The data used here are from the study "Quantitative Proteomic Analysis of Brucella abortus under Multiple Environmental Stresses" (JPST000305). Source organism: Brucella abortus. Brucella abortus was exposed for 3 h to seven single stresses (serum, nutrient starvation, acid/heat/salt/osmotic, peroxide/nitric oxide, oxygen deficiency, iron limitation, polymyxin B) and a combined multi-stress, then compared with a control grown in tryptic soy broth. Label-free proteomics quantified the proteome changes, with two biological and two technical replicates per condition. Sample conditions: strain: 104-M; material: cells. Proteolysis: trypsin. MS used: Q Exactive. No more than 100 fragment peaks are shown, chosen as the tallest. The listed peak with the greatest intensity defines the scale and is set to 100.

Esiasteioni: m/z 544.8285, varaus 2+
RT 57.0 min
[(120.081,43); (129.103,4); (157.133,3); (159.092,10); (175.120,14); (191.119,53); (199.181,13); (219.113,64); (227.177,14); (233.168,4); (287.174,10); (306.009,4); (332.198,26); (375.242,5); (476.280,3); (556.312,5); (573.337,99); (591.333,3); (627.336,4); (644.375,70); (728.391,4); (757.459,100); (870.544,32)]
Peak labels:
175.120 y1 +R
476.280 y4 +SLT
573.337 y5 +P
287.174 y5++
644.375 y6 +A
757.459 y7 +L
870.544 y8 +I
219.113 b2 +AF
332.198 b3 +I
556.312 y5-NH3
191.119 a2
199.181 internal-IL-CO
227.177 internal-IL
120.081 imm(F)
Ranking: {"AFILAPSLTR": 0.99}
Precursor mass error: +3.2 ppm; Share of listed intensity explained: 93%; Cleavages seen: 6 of 9; Protein: Transcriptional regulator, MarR family (BruAb2_1099, Q576G2); Location: 81-90; Observed mass: 1087.642 Da; Order not fixed by the main ion series: A1-F2, S7-T9